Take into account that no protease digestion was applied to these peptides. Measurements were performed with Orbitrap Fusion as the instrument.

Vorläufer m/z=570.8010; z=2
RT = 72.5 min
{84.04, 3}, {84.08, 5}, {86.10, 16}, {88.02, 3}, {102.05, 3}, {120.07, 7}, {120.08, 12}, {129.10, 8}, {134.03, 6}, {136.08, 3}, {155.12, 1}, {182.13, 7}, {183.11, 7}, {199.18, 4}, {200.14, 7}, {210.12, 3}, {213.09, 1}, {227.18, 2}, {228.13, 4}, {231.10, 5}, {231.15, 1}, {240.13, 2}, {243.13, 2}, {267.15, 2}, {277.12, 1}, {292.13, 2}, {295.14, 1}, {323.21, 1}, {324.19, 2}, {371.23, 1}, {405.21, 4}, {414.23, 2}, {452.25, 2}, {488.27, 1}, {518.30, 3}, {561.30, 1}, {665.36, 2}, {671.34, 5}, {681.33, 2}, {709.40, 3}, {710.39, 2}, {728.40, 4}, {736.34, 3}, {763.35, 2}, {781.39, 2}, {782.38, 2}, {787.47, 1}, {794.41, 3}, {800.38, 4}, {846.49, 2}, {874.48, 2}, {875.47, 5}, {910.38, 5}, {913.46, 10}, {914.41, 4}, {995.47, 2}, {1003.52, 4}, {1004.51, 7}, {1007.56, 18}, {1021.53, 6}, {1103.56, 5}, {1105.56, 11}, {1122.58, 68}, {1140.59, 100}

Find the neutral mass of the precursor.
1139.587 Da; that is (m/z − 1.00728) times 2.

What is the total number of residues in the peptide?
It has 9 residues.

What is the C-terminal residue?
Threonine (T)

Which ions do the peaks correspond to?
immonium E-18 (84.04) | immonium K-17 (84.08) | immonium L/I (86.10) | y1-18 (102.05) | y1 (120.07) | immonium F (120.08) | a2 (200.14) | b2-18 (210.12) | b2 (228.13) | y2-18 (231.10) | b3-18 (323.21) | b3-17 (324.19) | int LEK (371.23) | int EKF (405.21) | b4-18 (452.25) | int LEKF (518.30) | y5 (671.34) | b6-17 (728.40) | y6-18 (782.38) | y6 (800.38) | b7-18 (874.48) | b7-17 (875.47) | y7 (913.46) | b8-18 (1003.52) | b8-17 (1004.51) | b8 (1021.53) | precursor (1140.59)

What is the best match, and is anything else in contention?
QVLEKFFET
Certainty: 99%

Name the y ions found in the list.
y1, y5, y6 and y7.

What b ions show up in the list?
b2 and b8.

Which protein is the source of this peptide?
Mediator of RNA polymerase II transcription subunit 14 (MED14, O60244), residues 1279 to 1287.

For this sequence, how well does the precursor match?
Against the calculated m/z of 570.8004, the error is +1.0 ppm.